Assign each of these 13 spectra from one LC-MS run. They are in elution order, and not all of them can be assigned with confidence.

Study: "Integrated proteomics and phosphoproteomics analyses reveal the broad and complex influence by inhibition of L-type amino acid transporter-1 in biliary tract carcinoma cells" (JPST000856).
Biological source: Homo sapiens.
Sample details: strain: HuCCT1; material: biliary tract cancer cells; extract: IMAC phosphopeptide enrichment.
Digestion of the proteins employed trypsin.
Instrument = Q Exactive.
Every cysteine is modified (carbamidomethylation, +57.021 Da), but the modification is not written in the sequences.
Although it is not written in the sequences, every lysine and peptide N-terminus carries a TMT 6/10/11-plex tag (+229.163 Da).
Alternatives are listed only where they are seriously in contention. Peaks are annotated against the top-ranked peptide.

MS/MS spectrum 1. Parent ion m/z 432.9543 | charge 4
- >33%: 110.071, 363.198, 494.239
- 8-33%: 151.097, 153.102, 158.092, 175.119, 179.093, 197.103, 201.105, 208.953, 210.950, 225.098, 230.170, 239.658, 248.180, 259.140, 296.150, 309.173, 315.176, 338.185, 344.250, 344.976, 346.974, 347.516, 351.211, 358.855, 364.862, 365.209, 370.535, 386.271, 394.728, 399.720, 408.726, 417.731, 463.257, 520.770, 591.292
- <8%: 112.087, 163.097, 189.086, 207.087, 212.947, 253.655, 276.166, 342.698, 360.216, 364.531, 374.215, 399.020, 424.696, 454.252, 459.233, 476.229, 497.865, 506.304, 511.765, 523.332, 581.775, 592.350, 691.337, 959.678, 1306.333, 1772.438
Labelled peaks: 175.119: y1; 276.166: y2; 363.198: y3; 494.239: y4; 591.292: y5; 296.150: y5(2+); 386.271: b1; 523.332: b2; 374.215: b4(2+); 417.731: b5(2+); 158.092: y1-NH3; 259.140: y2-NH3; 476.229: y4-H2O; 506.304: b2-NH3; 253.655: b2-NH3(2+); 592.350: b3-H2O; 365.209: b4-H2O(2+); 408.726: b5-H2O(2+); 520.770: b7-H3PO4(2+); 189.086: int ST; 197.103: int HS-CO; 207.087: int HS-H2O; 225.098: int HS; 110.071: immonium H; 112.087: immonium R-NH3; 230.170: cleaved tag
Putative peptide: RHSHSHS(ph)PMSTR (possible) or RHS(ph)HSHSPMSTR (unlikely) or RHSHS(ph)HSPMSTR (unlikely)
Too few site-determining ions to place the modification firmly.
Protein match: Transformer-2 protein homolog beta (TRA2B, P62995) | Protein positions: 93-104 | Taxon: Homo sapiens | Precursor neutral mass: 1727.788 Da

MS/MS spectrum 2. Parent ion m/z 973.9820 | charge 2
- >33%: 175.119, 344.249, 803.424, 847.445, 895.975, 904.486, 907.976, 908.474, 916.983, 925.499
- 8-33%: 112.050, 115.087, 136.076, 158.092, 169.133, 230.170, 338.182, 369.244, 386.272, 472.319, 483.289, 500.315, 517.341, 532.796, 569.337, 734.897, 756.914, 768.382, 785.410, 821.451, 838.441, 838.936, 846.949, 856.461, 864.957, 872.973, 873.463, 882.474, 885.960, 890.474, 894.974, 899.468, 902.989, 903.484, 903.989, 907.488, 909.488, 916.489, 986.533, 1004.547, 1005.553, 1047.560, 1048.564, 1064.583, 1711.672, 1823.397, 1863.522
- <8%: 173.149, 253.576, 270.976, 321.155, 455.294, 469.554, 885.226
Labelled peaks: 175.119: y1; 338.182: y2; 821.451: y7; 1064.583: y9; 532.796: y9(2+); 386.272: b1; 500.315: b2; 158.092: y1-NH3; 321.155: y2-NH3; 1047.560: y9-NH3; 483.289: b2-NH3; 569.337: b3-H3PO4; 785.410: b5-H3PO4; 472.319: a2; 136.076: immonium Y; 230.170: cleaved tag; 1048.564: y9-NH3 13C
Putative peptide: RNS(ph)TDSRPVSVTYR (possible) or RNST(ph)DSRPVSVTYR (unlikely)
Too few site-determining ions to place the modification firmly.
Protein match: WD repeat-containing protein 20 (WDR20, Q8TBZ3) | Protein positions: 355-368 | Taxon: Homo sapiens | Precursor neutral mass: 1945.949 Da

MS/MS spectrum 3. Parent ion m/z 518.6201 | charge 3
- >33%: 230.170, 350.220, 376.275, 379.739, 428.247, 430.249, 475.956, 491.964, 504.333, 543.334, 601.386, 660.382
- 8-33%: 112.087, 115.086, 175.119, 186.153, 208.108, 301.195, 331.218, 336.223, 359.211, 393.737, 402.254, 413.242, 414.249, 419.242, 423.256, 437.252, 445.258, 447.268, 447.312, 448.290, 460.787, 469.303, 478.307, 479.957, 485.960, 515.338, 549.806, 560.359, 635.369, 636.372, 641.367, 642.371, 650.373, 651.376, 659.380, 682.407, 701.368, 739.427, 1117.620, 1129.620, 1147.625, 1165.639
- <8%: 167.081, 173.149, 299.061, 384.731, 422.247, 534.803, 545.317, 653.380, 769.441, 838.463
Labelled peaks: 376.275: y1; 447.312: y2; 504.333: y3; 601.386: y4; 301.195: y4(2+); 359.211: b1; 430.249: b2; 543.334: b3; 350.220: b4(2+); 393.737: b5(2+); 682.407: b4-NH3; 769.441: b5-NH3; 384.731: b5-H2O(2+); 428.247: b6-H3PO4(2+); 331.218: a1; 402.254: a2; 515.338: a3; 485.960: prec-H3PO4(3+); 112.087: immonium R-NH3; 230.170: cleaved tag
Putative peptide: EAIRSS(ph)PGAK (probable)
Mods: phosphorylation on S6 | Protein match: Actin filament-associated protein 1-like 1 (AFAP1L1, Q8TED9) | Protein positions: 652-661 | Taxon: Homo sapiens | Precursor neutral mass: 1552.838 Da

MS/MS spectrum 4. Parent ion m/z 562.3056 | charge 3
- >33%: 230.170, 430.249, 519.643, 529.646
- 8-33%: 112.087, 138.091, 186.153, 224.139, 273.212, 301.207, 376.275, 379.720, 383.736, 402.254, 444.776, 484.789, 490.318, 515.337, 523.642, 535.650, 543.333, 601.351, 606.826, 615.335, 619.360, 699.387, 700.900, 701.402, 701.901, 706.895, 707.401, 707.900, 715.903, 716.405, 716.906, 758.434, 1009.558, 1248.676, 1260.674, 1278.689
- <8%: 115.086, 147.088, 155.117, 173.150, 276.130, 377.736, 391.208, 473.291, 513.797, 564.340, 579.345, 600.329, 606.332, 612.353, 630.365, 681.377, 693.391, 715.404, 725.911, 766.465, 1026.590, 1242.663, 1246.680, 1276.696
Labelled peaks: 376.275: y1; 490.318: y2; 619.360: y3; 444.776: y5(2+); 301.207: b1; 430.249: b2; 543.333: b3; 630.365: b4; 473.291: y2-NH3; 601.351: y3-H2O; 758.434: y4-NH3; 379.720: y4-NH3(2+); 579.345: y8-H3PO4(2+); 612.353: b4-H2O; 699.387: b5-H3PO4; 484.789: b7-H3PO4(2+); 606.332: b9-H3PO4(2+); 273.212: a1; 402.254: a2; 515.337: a3; 529.646: prec-H3PO4(3+); 112.087: immonium R-NH3; 230.170: cleaved tag
Putative peptide: AEISS(ph)IRENK (probable) or AEIS(ph)SIRENK (unlikely)
Too few site-determining ions to place the modification firmly.
Mods: phosphorylation on S5 | Protein match: Ankycorbin (RAI14, Q9P0K7) | Protein positions: 314-323 | Taxon: Homo sapiens | Precursor neutral mass: 1683.895 Da

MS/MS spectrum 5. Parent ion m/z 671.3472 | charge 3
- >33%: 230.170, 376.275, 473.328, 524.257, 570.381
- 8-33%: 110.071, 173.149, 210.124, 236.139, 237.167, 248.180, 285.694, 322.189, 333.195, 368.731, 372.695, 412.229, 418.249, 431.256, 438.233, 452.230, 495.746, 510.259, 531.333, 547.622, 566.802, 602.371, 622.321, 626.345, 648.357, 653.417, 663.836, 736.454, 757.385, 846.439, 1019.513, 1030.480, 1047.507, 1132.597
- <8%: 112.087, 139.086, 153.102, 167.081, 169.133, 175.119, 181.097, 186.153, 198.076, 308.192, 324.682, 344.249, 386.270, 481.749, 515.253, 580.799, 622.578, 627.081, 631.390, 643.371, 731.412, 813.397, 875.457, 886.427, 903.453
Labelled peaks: 376.275: y1; 473.328: y2; 237.167: y2(2+); 570.381: y3; 285.694: y3(2+); 386.270: b1; 643.371: b3; 322.189: b3(2+); 903.453: b5; 452.230: b5(2+); 495.746: b6(2+); 1047.507: b7; 524.257: b7(2+); 580.799: b8(2+); 653.417: y4-H3PO4; 626.345: b3-NH3; 757.385: b4-NH3; 886.427: b5-NH3; 1030.480: b7-NH3; 515.253: b7-H2O(2+); 622.321: b9-H2O(2+); 875.457: a5; 1019.513: a7; 112.087: immonium R-NH3; 230.170: cleaved tag
Putative peptide: RQEMESGITT(ph)PPK (possible) or RQEMESGIT(ph)TPPK (possible)
Too few site-determining ions to place the modification firmly.
Protein match: Neurofibromin (NF1, P21359) | Protein positions: 2556-2568 | Taxon: Homo sapiens | Precursor neutral mass: 2011.020 Da

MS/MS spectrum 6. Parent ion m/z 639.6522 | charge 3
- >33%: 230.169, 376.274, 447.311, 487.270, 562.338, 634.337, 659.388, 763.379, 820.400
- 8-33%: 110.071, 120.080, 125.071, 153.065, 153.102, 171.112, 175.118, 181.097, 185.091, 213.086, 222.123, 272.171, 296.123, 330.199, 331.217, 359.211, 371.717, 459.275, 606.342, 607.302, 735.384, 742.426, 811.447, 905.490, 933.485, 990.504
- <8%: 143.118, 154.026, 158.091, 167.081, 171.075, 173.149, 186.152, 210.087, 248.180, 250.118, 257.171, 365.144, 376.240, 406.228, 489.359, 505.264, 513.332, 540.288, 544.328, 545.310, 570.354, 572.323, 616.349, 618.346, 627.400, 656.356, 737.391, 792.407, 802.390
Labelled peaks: 376.274: y1; 447.311: y2; 562.338: y3; 659.388: y4; 330.199: y4(2+); 359.211: b1; 487.270: b2; 634.337: b3; 763.379: b4; 820.400: b5; 933.485: b6; 990.504: b7; 544.328: y3-H2O; 545.310: y3-NH3; 742.426: y5-H3PO4; 371.717: y5-H3PO4(2+); 802.390: b5-H2O; 331.217: a1; 459.275: a2; 606.342: a3; 735.384: a4; 792.407: a5; 905.490: a6; 143.118: int GL-CO; 171.112: int GL; 185.091: int PD-CO; 213.086: int PD; 120.080: immonium F; 230.169: cleaved tag
Putative peptide: EQFEGLGST(ph)PDAK (probable) or EQFEGLGS(ph)TPDAK (unlikely)
Too few site-determining ions to place the modification firmly.
Mods: phosphorylation on T9 | Protein match: E3 ubiquitin-protein ligase RNF169 (RNF169, Q8NCN4) | Protein positions: 546-558 | Taxon: Homo sapiens | Precursor neutral mass: 1915.935 Da

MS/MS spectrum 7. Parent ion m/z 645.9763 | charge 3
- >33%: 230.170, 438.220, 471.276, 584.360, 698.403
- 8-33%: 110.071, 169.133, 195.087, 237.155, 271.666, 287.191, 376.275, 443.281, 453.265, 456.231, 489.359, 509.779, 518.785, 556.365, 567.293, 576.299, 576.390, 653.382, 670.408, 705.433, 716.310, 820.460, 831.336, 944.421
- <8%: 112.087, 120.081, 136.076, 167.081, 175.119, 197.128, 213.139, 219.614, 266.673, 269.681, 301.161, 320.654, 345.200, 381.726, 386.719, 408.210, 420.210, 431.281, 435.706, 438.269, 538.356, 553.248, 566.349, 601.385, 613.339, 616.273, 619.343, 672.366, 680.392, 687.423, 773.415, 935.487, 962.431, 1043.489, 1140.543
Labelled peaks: 175.119: y1; 287.191: b1; 471.276: b3; 584.360: b4; 698.403: b5; 301.161: y3-H3PO4; 438.220: y4-H3PO4; 219.614: y4-H3PO4(2+); 553.248: y5-H3PO4; 716.310: y6-H3PO4; 831.336: y7-H3PO4; 944.421: y8-H3PO4; 1043.489: y9-H3PO4; 1140.543: y10-H3PO4; 453.265: b3-H2O; 566.349: b4-H2O; 680.392: b5-H2O; 443.281: a3; 556.365: a4; 670.408: a5; 169.133: int PV-CO; 195.087: int HG; 197.128: int PV; 110.071: immonium H; 112.087: immonium R-NH3; 136.076: immonium Y; 230.170: cleaved tag
Putative peptide: GPSLNPVLDYDHGS(ph)R (confident)
Mods: phosphorylation on S14 | Protein match: Matrin-3 (MATR3, P43243) | Protein positions: 193-207 | Taxon: Homo sapiens | Precursor neutral mass: 1934.907 Da

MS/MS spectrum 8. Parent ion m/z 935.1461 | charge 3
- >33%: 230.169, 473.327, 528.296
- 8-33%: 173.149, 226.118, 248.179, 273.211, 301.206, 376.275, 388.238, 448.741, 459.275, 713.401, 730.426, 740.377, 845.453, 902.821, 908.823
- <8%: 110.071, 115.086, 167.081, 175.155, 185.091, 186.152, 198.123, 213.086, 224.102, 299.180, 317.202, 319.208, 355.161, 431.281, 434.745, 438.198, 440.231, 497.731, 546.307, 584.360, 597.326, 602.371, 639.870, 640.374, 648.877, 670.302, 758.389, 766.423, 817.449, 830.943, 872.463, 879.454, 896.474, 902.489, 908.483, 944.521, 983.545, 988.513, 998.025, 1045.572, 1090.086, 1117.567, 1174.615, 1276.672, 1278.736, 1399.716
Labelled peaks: 376.275: y1; 473.327: y2; 602.371: y3; 730.426: y4; 845.453: y5; 944.521: y6; 1045.572: y7; 1174.615: y8; 1399.716: y10; 983.545: y15(2+); 301.206: b1; 388.238: b2; 459.275: b3; 497.731: b7(2+); 584.360: y3-H2O; 713.401: y4-NH3; 528.296: b4-H3PO4; 740.377: b6-H3PO4; 896.474: b7-H3PO4; 448.741: b7-H3PO4(2+); 597.326: b10-H3PO4(2+); 766.423: b13-H3PO4(2+); 830.943: b14-H3PO4(2+); 988.513: b17-H3PO4(2+); 273.211: a1; 431.281: a3; 902.489: prec-H3PO4(3+); 167.081: int PS-H2O; 185.091: int PS; 198.123: int PQ-CO; 213.086: int PD; 226.118: int PQ; 355.161: int PQE; 670.302: int PQETVD; 230.169: cleaved tag; 902.821: prec-H3PO4(3+) 13C
Putative peptide: ASAS(ph)PDRIPSLPQETVDQEPK (confident)
Mods: phosphorylation on S4 | Protein match: Polycomb group protein ASXL1 (ASXL1, Q8IXJ9) | Protein positions: 500-520 | Taxon: Homo sapiens | Precursor neutral mass: 2802.416 Da

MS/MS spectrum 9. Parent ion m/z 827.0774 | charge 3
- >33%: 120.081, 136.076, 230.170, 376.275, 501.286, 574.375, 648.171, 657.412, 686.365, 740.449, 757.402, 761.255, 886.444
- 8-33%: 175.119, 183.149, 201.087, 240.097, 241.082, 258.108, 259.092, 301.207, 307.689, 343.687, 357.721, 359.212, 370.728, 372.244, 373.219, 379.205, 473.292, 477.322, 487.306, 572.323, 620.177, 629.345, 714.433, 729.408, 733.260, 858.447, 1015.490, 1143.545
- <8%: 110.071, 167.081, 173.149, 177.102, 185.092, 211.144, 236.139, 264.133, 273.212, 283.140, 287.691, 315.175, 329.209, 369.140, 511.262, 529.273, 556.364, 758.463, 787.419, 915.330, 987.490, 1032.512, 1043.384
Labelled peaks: 376.275: y1; 477.322: y2; 574.375: y3; 287.691: y3(2+); 301.207: b1; 372.244: b2; 501.286: b3; 572.323: b4; 629.345: b5; 686.365: b6; 757.402: b7; 886.444: b8; 1015.490: b9; 1143.545: b10; 556.364: y3-H2O; 657.412: y4-H3PO4; 329.209: y4-H3PO4(2+); 758.463: y5-H3PO4; 273.212: a1; 473.292: a3; 729.408: a7; 858.447: a8; 987.490: a9; 201.087: int AE; 240.097: int EQ-H2O; 241.082: int EE-H2O; 258.108: int EQ; 259.092: int EE; 120.081: immonium F; 136.076: immonium Y; 230.170: cleaved tag
Putative peptide: AAEAGGAEEQYGFLTT(ph)PTK (confident)
Mods: phosphorylation on T16 | Protein match: Microtubule-associated protein 1B (MAP1B, P46821) | Protein positions: 1052-1070 | Taxon: Homo sapiens | Precursor neutral mass: 2478.210 Da

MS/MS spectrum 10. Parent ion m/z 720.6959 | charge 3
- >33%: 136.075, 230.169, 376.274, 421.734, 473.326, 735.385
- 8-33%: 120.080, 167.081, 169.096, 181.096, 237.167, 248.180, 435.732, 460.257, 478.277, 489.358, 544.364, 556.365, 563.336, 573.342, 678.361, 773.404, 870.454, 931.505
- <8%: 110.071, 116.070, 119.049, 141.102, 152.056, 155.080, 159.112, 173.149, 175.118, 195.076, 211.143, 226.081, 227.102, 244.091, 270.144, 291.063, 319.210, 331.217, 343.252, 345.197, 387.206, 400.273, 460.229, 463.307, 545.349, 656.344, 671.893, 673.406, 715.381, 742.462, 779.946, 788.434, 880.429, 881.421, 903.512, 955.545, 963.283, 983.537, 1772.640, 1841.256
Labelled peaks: 376.274: y1; 473.326: y2; 237.167: y2(2+); 544.364: y3; 673.406: y4; 788.434: y5; 331.217: b1; 460.257: b2; 573.342: b3; 773.404: b5-H3PO4; 870.454: b6-H3PO4; 983.537: b7-H3PO4; 545.349: a3; 141.102: int AP-CO; 169.096: int AP; 211.143: int PL; 244.091: int QD; 136.075: immonium Y; 230.169: cleaved tag
Putative peptide: TEIMS(ph)PLYQDEAPK (confident)
Mods: phosphorylation on S5 | Protein match: pre-rRNA 2'-O-ribose RNA methyltransferase FTSJ3 (FTSJ3, Q8IY81) | Protein positions: 580-593 | Taxon: Homo sapiens | Precursor neutral mass: 2159.066 Da

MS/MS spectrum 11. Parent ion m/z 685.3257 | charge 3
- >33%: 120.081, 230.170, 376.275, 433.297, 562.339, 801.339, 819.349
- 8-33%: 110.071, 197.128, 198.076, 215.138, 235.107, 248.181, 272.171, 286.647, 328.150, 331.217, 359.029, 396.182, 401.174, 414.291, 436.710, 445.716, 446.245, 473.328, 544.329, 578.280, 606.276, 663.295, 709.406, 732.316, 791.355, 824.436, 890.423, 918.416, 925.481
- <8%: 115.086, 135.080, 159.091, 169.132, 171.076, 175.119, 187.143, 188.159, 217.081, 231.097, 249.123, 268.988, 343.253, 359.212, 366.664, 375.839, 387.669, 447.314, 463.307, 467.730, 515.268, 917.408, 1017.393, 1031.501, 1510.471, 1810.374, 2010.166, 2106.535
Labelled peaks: 376.275: y1; 433.297: y2; 562.339: y3; 709.406: y4; 824.436: y5; 925.481: y6; 359.212: b1; 446.245: b2; 606.276: b3; 663.295: b4; 544.329: y3-H2O; 732.316: b5-H3PO4; 819.349: b6-H3PO4; 918.416: b7-H3PO4; 1031.501: b8-H3PO4; 331.217: a1; 578.280: a3; 187.143: int LT-CO; 197.128: int LT-H2O; 215.138: int LT; 217.081: int TD; 120.081: immonium F; 230.170: cleaved tag
Putative peptide: ESCGS(ph)SVLTDFEGK (likely) or ESCGSS(ph)VLTDFEGK (unlikely)
Too few site-determining ions to place the modification firmly.
Protein match: Zinc finger protein 185 (ZNF185, O15231) | Protein positions: 464-477 | Taxon: Homo sapiens | Precursor neutral mass: 2052.955 Da

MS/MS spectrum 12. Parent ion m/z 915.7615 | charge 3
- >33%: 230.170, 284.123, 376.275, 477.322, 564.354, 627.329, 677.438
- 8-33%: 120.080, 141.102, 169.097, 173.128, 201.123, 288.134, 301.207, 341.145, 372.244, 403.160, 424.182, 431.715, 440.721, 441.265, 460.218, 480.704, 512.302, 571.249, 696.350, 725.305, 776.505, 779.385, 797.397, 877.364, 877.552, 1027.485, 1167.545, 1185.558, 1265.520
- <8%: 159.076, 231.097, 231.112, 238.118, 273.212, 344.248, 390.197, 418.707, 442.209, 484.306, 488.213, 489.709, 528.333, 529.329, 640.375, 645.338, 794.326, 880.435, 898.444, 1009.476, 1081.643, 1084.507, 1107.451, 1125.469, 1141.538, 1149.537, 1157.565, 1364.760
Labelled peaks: 376.275: y1; 477.322: y2; 564.354: y3; 677.438: y4; 776.505: y5; 877.552: y6; 1081.643: y8; 1364.760: y11; 301.207: b1; 372.244: b2; 725.305: b5; 441.265: b3-H3PO4; 512.302: b4-H3PO4; 627.329: b5-H3PO4; 794.326: b6-H3PO4; 1125.469: b9-H3PO4; 273.212: a1; 344.248: a2; 141.102: int PA-CO; 159.076: int GT; 169.097: int PA; 173.128: int TV-CO; 201.123: int TV; 231.097: int TE; 284.123: int PAD; 341.145: int PADG; 488.213: int PADGF; 120.080: immonium F; 230.170: cleaved tag
Putative peptide: AAS(ph)ADS(ph)TTEGTPADGFTVLSTK (possible) or AAS(ph)ADST(ph)TEGTPADGFTVLSTK (unlikely) or AAS(ph)ADSTT(ph)EGTPADGFTVLSTK (unlikely) or AAS(ph)ADSTTEGT(ph)PADGFTVLSTK (unlikely)
Too few site-determining ions to place the modification firmly.
Protein match: Core histone macro-H2A.1 (MACROH2A1, O75367) | Protein positions: 168-189 | Taxon: Homo sapiens | Precursor neutral mass: 2744.263 Da

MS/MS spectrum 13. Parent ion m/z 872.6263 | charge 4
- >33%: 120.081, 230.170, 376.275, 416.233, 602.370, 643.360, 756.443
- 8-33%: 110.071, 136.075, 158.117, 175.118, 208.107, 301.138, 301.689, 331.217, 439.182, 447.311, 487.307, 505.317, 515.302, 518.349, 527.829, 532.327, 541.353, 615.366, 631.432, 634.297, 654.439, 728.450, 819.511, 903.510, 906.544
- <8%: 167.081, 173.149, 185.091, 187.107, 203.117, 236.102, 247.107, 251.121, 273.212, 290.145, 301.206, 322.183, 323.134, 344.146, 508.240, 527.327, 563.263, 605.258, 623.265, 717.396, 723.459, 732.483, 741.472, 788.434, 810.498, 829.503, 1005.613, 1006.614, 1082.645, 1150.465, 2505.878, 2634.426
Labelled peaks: 376.275: y1; 505.317: y2; 602.370: y3; 301.689: y3(2+); 717.396: y4; 788.434: y5; 301.206: b1; 416.233: b2; 515.302: b3; 643.360: b4; 756.443: b5; 903.510: b6; 273.212: a1; 487.307: a3; 615.366: a4; 728.450: a5; 110.071: immonium H; 120.081: immonium F; 136.075: immonium Y; 230.170: cleaved tag
Putative peptide: ADVQLFMDDDSYS(ph)HHS(ph)GLEYADPEK (unlikely) or ADVQLFMDDDS(ph)YSHHS(ph)GLEYADPEK (unlikely) or ADVQLFMDDDSYSHHS(ph)GLEY(ph)ADPEK (unlikely) or ADVQLFMDDDS(ph)YSHHSGLEY(ph)ADPEK (unlikely)
Too few site-determining ions to place the modification firmly.
Precursor neutral mass: 3486.476 Da